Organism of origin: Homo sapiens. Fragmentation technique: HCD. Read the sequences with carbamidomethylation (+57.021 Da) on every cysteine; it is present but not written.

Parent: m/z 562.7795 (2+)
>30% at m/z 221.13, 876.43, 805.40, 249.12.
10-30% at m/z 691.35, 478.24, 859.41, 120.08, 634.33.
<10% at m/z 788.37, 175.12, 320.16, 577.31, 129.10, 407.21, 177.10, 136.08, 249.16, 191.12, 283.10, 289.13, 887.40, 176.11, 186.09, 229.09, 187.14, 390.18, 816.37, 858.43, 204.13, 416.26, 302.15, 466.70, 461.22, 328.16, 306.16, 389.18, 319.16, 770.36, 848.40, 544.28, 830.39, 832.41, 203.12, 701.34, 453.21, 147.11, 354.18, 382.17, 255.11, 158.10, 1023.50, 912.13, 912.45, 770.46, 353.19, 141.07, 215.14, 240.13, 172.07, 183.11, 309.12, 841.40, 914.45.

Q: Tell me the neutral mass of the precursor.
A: That works out to 1123.544 Da: (m/z − 1.00728) × 2.

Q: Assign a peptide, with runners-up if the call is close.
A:
  TFANGGVATMR (prob. 99%)

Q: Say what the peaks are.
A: immonium F (120.08) | int NG (172.07) | y(1) (175.12) | int AN (186.09) | a(2) (221.13) | int NGG (229.09) | b(2) (249.12) | y(2)-NH3 (289.13) | b(3)-H2O (302.15) | y(2) (306.16) | b(3) (320.16) | int NGGV (328.16) | y(3)-NH3 (390.18) | y(3) (407.21) | y(4)-NH3 (461.22) | y(4) (478.24) | y(5) (577.31) | y(6) (634.33) | y(7) (691.35) | y(8)-NH3 (788.37) | y(8) (805.40) | y(9)-H2O (858.43) | y(9)-NH3 (859.41) | y(9) (876.43) | y(10) (1023.50)

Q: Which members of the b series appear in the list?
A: b2 and b3.

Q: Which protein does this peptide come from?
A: Phosphopentomutase (PGM2, Q96G03), residues 548 to 558.

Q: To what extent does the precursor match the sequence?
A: Compared with the calculated m/z (562.7795), the error amounts to 0.0 ppm.